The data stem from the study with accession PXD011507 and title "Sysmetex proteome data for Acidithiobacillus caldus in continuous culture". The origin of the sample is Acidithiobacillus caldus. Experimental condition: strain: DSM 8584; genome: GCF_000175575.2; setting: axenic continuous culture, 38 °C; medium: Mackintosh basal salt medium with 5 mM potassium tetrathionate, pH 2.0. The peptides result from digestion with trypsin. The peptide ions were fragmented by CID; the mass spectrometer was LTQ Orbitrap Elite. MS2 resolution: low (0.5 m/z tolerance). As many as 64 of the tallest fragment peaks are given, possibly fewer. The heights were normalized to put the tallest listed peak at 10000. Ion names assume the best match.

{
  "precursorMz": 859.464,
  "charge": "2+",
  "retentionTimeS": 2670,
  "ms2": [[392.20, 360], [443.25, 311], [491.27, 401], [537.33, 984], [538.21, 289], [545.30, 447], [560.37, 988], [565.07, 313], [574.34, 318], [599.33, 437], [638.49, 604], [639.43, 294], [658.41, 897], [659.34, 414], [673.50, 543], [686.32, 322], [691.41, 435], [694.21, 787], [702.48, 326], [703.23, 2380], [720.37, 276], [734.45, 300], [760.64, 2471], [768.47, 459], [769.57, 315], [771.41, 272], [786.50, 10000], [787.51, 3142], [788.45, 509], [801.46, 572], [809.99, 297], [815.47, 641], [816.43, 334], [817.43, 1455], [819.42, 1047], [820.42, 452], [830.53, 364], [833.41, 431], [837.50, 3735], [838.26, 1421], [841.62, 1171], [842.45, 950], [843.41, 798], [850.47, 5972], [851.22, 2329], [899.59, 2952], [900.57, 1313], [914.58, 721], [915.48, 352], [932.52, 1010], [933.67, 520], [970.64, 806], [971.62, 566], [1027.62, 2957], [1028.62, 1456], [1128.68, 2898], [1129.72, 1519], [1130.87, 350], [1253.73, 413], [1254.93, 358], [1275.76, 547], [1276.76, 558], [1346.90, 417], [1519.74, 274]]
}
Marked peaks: 560.37 is y5, 786.50 is y7, 899.59 is y8, 970.64 is y9, 1027.62 is y10, 1128.68 is y11, 1275.76 is y12, 638.49 is y12²⁺, 703.23 is y13²⁺, 1519.74 is y14, 760.64 is y14²⁺, 809.99 is y15²⁺, 443.25 is b4, 691.41 is b6, 819.42 is b8, 932.52 is b9, 768.47 is y7-H2O, 673.50 is b6-H2O, 801.46 is b8-H2O, 914.58 is b9-H2O, 720.37 is a7, 850.47 is prec-H2O²⁺, 787.51 is y7 iso1, 820.42 is b8 iso1, 900.57 is y8 iso1, 915.48 is b9-H2O iso1, 933.67 is b9 iso1, 971.62 is y9 iso1, 1028.62 is y10 iso1, 1129.72 is y11 iso1
Plausible peptides:
- VVDEFTGALPESAVRK - 99%
Formula: C76H124N20O25 | Calculated monoisotopic mass: 1716.9046 Da | Intensity explained: 67% | Bond coverage: 10 of 15 | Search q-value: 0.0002 | Residues whose order the peaks leave open: P10-E11, S12-K16